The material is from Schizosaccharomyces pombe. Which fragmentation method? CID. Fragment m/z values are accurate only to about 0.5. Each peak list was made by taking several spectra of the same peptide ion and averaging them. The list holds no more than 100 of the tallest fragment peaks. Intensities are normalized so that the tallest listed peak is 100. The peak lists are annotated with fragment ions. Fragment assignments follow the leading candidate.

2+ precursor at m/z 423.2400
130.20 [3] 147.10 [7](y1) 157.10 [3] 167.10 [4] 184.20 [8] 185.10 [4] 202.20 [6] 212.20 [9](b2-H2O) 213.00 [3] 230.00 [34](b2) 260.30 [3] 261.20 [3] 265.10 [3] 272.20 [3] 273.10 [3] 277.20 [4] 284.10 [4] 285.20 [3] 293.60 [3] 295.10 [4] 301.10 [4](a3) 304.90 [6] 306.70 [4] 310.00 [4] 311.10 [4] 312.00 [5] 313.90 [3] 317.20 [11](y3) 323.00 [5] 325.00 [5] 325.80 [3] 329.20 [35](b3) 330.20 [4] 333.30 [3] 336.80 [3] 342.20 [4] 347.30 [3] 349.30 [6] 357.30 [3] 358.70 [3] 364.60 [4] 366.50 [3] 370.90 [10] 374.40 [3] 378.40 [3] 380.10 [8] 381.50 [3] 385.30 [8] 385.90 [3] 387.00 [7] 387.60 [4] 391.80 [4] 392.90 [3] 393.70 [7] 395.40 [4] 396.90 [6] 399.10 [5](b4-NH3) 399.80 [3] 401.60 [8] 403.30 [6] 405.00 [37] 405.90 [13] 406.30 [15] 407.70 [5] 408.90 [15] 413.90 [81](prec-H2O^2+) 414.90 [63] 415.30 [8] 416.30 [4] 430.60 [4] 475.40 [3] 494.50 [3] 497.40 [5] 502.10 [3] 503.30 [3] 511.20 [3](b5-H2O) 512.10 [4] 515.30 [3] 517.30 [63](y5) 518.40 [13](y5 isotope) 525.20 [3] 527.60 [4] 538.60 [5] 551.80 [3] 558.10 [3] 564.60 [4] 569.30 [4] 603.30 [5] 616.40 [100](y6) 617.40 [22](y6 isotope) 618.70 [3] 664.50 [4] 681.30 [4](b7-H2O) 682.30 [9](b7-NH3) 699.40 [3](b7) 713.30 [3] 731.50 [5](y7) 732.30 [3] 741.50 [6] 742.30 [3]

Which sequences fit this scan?
NDVSIGIK
Estimated probability: 99%

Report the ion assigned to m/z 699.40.
The ion observed at m/z 699.40 is b7. It represents the first 7 residues (NDVSIGI), charge 1+.